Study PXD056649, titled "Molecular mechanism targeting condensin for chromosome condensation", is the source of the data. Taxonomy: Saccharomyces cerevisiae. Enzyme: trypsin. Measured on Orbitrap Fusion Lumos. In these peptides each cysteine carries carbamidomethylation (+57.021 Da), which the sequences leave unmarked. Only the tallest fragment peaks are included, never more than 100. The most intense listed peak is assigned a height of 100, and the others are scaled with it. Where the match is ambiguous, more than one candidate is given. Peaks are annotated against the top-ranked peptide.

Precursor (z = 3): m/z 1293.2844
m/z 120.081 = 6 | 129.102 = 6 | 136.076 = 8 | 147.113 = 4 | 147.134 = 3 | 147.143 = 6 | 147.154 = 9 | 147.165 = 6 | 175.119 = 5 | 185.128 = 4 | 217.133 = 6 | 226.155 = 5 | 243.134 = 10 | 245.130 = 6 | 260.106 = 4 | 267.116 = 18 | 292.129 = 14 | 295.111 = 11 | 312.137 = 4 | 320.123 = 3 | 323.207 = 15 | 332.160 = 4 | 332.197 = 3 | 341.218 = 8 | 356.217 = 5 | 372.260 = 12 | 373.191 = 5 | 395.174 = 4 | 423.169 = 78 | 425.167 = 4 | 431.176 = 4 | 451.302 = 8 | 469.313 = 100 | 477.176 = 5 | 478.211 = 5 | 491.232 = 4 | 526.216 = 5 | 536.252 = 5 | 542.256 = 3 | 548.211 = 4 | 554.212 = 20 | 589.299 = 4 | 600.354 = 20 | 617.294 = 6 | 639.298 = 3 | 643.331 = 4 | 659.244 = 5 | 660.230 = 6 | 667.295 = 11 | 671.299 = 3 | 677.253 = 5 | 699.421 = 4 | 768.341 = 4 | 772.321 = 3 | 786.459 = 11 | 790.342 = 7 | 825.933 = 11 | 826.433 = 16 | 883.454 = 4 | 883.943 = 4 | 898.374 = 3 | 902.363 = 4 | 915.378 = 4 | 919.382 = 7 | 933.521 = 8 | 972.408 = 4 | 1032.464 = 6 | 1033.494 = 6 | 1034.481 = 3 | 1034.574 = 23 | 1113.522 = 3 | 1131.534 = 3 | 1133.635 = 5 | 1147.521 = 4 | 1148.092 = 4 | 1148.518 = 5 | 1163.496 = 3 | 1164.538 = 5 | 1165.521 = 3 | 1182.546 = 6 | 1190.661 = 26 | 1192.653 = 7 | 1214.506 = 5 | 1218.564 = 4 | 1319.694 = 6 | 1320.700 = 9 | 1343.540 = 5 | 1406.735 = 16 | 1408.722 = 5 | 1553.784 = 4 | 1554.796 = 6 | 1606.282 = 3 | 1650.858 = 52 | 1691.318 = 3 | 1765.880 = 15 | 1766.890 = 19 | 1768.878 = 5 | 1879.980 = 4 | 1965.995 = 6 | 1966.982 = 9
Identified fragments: 147.113 is y1 | 372.260 is y3 | 469.313 is y4 | 600.354 is y5 | 699.421 is y6 | 786.459 is y7 | 933.521 is y8 | 1034.574 is y9 | 1133.635 is y10 | 1190.661 is y11 | 1319.694 is y12 | 1406.735 is y13 | 1650.858 is y15 | 825.933 is y15++ | 1765.880 is y16 | 883.454 is y16++ | 1965.995 is y18 | 1606.282 is y30++ | 295.111 is b2 | 423.169 is b3 | 554.212 is b4 | 667.295 is b5 | 768.341 is b6 | 915.378 is b7 | 972.408 is b8 | 1214.506 is b11 | 1343.540 is b12 | 129.102 is y1-H2O | 451.302 is y4-H2O | 267.116 is a2 | 395.174 is a3 | 526.216 is a4 | 639.298 is a5 | 226.155 is internal PK | 243.134 is internal EL | 245.130 is internal MI | 260.106 is internal QM | 292.129 is internal YQ | 323.207 is internal PPK | 332.160 is internal PFS | 356.217 is internal LEL | 373.191 is internal QMI | 431.176 is internal DSLD | 536.252 is internal YQMI | 617.294 is internal PFSEGV | 120.081 is immonium F | 136.076 is immonium Y | 826.433 is y15++ isotope | 1320.700 is y12 isotope | 1766.890 is y16 isotope | 1966.982 is y18 isotope
ID: MYQMITM(ox)GGNAELELVDSLDPFSEGVTFSVMPPKK (prob. 0.99)
Elemental formula: C171H269N39O55S4
Calculated mass: 3876.8334 Da
Precursor mass error: -0.5 ppm
Backbone bonds with an ion: 24 of 34
Measured neutral mass: 3876.831 Da
Termini: one end was not made by the enzyme
Order taken from the database: M1-Y2, G9-A11, L13-D17, S18-L19, P21-F22, P33-K34